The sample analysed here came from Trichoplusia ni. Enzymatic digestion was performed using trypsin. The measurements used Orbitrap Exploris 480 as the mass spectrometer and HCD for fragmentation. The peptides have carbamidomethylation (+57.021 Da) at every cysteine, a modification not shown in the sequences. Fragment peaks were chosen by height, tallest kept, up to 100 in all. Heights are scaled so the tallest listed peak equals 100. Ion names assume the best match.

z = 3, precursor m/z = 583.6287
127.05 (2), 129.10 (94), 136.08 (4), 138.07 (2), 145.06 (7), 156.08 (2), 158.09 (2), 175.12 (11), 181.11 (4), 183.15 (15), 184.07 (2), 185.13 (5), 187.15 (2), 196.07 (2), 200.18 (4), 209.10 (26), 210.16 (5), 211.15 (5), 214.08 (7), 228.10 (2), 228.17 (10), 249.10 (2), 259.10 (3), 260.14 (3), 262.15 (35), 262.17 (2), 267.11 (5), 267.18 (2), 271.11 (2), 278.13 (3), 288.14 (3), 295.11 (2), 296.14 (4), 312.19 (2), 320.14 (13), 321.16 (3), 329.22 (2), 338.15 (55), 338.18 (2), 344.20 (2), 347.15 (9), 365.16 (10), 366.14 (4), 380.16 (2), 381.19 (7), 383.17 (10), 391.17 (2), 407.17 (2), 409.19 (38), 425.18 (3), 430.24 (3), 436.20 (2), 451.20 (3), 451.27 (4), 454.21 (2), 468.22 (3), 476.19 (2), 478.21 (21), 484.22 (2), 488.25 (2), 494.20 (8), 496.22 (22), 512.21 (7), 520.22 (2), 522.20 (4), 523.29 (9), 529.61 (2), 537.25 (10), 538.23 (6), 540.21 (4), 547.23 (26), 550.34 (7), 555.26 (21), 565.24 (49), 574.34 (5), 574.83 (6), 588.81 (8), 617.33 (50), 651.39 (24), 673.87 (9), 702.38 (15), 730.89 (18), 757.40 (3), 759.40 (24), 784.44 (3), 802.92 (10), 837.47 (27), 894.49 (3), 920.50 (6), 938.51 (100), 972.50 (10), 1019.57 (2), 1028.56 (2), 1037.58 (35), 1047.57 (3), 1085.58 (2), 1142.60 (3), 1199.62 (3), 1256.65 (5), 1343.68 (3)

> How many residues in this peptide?
Number of residues: 19.

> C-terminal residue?
Arginine (R).

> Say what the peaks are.
127.05 → b(2)-H2O
145.06 → b(2)
158.09 → y(1)-NH3
175.12 → y(1)
214.08 → b(3)-H2O
259.10 → internal SGGG
262.15 → y(2)
271.11 → b(4)-H2O
523.29 → y(10)++
555.26 → b(8)-H2O
588.81 → y(11)++
617.33 → y(12)++
673.87 → y(13)++
702.38 → y(14)++
730.89 → y(15)++
757.40 → y(7)-NH3
759.40 → y(16)++
802.92 → y(17)++
1028.56 → y(10)-NH3

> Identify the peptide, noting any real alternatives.
GSSGGGLGMGTLGALRDSR (confidence 0.99)